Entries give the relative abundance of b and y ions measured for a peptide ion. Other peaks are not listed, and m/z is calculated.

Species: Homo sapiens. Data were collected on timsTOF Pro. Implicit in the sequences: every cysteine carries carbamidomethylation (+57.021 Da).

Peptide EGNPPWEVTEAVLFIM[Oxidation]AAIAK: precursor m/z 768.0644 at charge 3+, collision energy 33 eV
301.114 [100%][b3]  402.271 [57%][y4]  733.428 [87%][y7]
880.496 [77%][y8]  1092.649 [48%][y10]  1292.728 [42%][y12]

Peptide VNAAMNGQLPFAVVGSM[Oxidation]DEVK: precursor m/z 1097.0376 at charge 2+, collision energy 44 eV
356.193 [79%][b4]  487.233 [87%][b5]  601.276 [50%][b6]
637.286 [58%][y5]  658.298 [91%][b7]  724.318 [64%][y6]
781.340 [80%][y7]  786.356 [40%][b8]  880.408 [36%][y8]
899.440 [100%][b9]  1197.582 [9%][y11]  1214.599 [39%][b12]
1294.635 [8%][y12]  1407.719 [26%][y13]  1535.777 [35%][y14]

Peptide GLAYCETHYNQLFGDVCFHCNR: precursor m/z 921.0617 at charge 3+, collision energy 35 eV
586.251 [43%][y4]  656.271 [76%][y10++]  669.283 [100%][b11++]
694.286 [42%][b6]  733.320 [30%][y5]  795.334 [43%][b7]
893.351 [41%][y6]  915.396 [53%][y14++]  932.393 [77%][b8]
992.419 [71%][y7]

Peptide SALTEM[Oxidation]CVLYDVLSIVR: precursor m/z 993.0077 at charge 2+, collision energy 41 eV
373.208 [65%][b4]  387.271 [96%][y3]  474.303 [35%][y4]
502.251 [58%][b5]  649.286 [66%][b6]  686.456 [75%][y6]
801.483 [20%][y7]  1176.699 [100%][y10]

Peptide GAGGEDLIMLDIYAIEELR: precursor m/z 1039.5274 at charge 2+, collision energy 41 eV
288.203 [80%][y2]  372.151 [50%][b5]  417.246 [17%][y3]
487.178 [79%][b6]  546.288 [47%][y4]  600.262 [80%][b7]
659.372 [92%][y5]  713.346 [100%][b8]  730.409 [69%][y6]
844.387 [56%][b9]  893.473 [35%][y7]  957.471 [25%][b10]
1006.557 [28%][y8]  1072.498 [51%][b11]  1121.584 [17%][y9]
1185.582 [50%][b12]  1234.668 [7%][y10]  1348.645 [27%][b13]
1365.708 [70%][y11]  1419.682 [40%][b14]

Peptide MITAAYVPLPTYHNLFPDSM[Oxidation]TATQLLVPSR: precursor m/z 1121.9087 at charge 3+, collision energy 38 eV
346.180 [100%][b3]  359.204 [70%][y3]  458.272 [41%][y4]
488.254 [33%][b5]  571.356 [43%][y5]  651.317 [34%][b6]
750.385 [73%][b7]  766.393 [39%][y14++]  812.499 [25%][y7]
839.927 [86%][y15++]  913.547 [34%][y8]  1085.631 [43%][y10]
1202.602 [35%][y21++]  1307.670 [33%][y23++]  1340.643 [42%][b24++]
1503.261 [31%][b27++]

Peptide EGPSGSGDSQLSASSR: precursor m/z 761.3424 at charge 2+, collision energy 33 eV
262.151 [58%][y2]  349.183 [45%][y3]  420.220 [48%][y4]
507.252 [76%][y5]  515.210 [52%][b6]  572.231 [48%][b7]
620.336 [43%][y6]  687.258 [74%][b8]  748.395 [50%][y7]
835.427 [22%][y8]  902.349 [36%][b10]  950.454 [100%][y9]
1007.475 [43%][y10]  1094.507 [35%][y11]  1151.529 [43%][y12]